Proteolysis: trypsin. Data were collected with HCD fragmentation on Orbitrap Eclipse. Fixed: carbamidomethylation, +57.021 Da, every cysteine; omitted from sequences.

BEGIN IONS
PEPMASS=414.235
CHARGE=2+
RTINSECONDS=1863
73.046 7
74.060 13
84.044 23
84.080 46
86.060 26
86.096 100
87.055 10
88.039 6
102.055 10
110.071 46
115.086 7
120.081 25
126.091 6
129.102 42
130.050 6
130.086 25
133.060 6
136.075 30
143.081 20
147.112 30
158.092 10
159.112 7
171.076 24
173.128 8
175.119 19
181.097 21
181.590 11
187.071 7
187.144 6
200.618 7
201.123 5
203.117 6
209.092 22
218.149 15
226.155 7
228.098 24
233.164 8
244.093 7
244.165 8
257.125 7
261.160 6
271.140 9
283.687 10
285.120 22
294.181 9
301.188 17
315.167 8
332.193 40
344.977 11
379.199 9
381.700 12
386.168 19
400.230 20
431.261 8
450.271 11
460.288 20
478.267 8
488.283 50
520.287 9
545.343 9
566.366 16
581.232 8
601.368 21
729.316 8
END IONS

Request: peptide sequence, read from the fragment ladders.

The precursor, m/z 414.235 with charge state 2+, has neutral mass 826.455 Da.

Start at 19.018 (water plus a proton) and follow the y series from the C-terminus:
y1 147.112: +128.094 = K
y2 218.149: +71.037 = A
y3 332.193: +114.044 = N
y4 431.261: +99.068 = V
y5 488.283: +57.022 = G
y6 601.368: +113.085 = L/I
From: last y ion; to: whole peptide (MH+); difference: 226.09 = a gap that fits E + P (order open)

The steps fix {226.09}LGVNAK, where a mass stands for residues that they leave open. Leu and Ile weigh the same, so both are written L.

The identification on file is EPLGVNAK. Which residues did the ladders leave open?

226.09 = EP (calculated 226.095)
The peptide's calculated mass is 826.455 Da.

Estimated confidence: 0.99
Assigned peaks: 84.044 is imm E-18; 84.080 is imm K-17; 86.096 is imm L/I; 87.055 is imm N; 102.055 is a1; 129.102 is y1-18; 130.086 is y1-17; 147.112 is y1; 201.123 is y2-17; 209.092 is b2-18; 218.149 is y2; 271.140 is int(GVN); 301.188 is y6^2+; 315.167 is y3-17; 332.193 is y3; 379.199 is b4-18; 431.261 is y4; 478.267 is b5-18; 488.283 is y5; 601.368 is y6